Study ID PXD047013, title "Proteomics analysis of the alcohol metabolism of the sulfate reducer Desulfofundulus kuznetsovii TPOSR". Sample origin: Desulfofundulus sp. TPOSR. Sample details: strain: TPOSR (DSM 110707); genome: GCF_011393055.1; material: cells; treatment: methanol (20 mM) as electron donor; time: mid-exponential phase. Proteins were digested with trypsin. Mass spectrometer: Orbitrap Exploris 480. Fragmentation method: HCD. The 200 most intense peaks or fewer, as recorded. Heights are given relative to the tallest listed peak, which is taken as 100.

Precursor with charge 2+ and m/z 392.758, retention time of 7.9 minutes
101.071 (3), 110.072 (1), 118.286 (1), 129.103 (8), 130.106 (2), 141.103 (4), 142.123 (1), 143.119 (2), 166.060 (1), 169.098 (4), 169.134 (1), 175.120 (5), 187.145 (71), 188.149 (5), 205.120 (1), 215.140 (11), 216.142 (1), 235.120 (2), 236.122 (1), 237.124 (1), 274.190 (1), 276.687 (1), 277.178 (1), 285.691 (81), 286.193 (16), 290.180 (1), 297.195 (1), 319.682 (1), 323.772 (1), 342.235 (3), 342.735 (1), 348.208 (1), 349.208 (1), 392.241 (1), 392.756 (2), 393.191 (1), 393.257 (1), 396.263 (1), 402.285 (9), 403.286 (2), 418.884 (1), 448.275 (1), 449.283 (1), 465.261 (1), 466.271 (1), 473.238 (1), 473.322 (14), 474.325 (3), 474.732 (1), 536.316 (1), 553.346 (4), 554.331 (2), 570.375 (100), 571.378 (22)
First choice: TLPAKVR
Probability: 99%
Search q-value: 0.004; Measured neutral mass: 783.501 Da; Residues whose order the peaks leave open: none
Peak assignments:
m/z 141.103: internal PA-CO
m/z 169.098: internal PA
m/z 175.120: y1
m/z 187.145: a2
m/z 188.149: a2 iso1
m/z 215.140: b2
m/z 216.142: b2 iso1
m/z 274.190: y2
m/z 277.178: y5-NH3++
m/z 285.691: y5++
m/z 286.193: y5++ iso1
m/z 297.195: internal PAK
m/z 342.235: y6++
m/z 342.735: y6++ iso1
m/z 392.756: p++
m/z 393.257: p++ iso1
m/z 396.263: internal PAKV
m/z 402.285: y3
m/z 403.286: y3 iso1
m/z 473.322: y4
m/z 474.325: y4 iso1
m/z 553.346: y5-NH3
m/z 570.375: y5
m/z 571.378: y5 iso1